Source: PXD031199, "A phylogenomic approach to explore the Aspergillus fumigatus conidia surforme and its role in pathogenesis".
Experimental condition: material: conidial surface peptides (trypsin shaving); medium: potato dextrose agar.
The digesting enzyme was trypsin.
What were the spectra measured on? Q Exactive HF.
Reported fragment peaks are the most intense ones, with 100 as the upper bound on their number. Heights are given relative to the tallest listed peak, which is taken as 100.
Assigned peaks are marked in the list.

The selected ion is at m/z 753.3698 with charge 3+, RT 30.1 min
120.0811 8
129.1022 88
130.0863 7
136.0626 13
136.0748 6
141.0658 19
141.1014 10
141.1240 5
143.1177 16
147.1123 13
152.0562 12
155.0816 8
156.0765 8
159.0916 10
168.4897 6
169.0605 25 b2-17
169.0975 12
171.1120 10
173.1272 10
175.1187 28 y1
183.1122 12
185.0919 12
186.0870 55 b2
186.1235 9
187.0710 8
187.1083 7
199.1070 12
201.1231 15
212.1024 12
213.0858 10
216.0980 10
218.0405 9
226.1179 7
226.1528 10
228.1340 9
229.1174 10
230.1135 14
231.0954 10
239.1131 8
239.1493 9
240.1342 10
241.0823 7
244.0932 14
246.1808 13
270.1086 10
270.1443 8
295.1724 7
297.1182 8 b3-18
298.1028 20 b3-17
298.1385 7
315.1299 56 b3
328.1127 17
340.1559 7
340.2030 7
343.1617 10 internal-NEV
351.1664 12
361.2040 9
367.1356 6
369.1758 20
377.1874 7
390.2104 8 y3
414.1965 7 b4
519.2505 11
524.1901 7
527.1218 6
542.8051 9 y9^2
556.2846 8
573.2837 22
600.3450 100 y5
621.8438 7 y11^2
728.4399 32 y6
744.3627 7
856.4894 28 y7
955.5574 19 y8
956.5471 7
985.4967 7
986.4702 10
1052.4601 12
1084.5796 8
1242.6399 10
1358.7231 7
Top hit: ANEVETQEDGTEVQKPLSQR - high, 99%
Mods: none | Precursor error: +2.4 ppm | Explained intensity: 36% | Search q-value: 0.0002 | Neutral mass: 2257.088 Da | Residues the ladder does not order: A1-N2, E5-D9, G10-T11, P16-L17, S18-Q19